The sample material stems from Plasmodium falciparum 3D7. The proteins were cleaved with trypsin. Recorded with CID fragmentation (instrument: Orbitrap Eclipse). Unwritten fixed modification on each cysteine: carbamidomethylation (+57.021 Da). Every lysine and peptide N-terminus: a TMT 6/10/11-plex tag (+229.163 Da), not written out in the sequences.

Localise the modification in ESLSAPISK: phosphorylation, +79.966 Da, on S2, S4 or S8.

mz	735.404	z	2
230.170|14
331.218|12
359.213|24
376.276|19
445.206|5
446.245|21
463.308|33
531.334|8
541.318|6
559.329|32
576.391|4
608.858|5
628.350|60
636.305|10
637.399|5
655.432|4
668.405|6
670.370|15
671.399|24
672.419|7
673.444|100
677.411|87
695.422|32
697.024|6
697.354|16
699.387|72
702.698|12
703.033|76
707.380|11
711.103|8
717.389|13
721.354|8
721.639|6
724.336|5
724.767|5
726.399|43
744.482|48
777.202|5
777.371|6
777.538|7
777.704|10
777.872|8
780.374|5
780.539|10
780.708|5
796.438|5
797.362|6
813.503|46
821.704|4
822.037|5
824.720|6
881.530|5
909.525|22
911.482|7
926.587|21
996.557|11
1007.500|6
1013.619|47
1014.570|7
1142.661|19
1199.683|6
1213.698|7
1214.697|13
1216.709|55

The assignment to S4 agrees with b2 at 446.245, b3 at 559.329 and y6 at 911.482, while the assignment to S2 does not. What is seen for y2 at 463.308, y4 at 673.444 and y5 at 744.482 fits S4 and does not fit S8. Site = S4; peptide = ESLS(+79.97)APISK.

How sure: near certain, 99%
Peaks accounted for: {"230.17": "tag ion", "331.22": "a1", "359.21": "b1", "376.28": "y1", "446.25": "b2", "463.31": "y2", "531.33": "a3", "541.32": "b3-H2O", "559.33": "b3", "576.39": "y3", "628.35": "b4-H3PO4", "655.43": "y4-H2O", "673.44": "y4", "699.39": "b5-H3PO4", "726.40": "precursor-H2O²⁺", "744.48": "y5", "796.44": "b6-H3PO4", "797.36": "b5", "813.50": "y6-H3PO4", "909.53": "b7-H3PO4", "911.48": "y6", "926.59": "y7-H3PO4", "996.56": "b8-H3PO4", "1007.50": "b7", "1013.62": "y8-H3PO4"}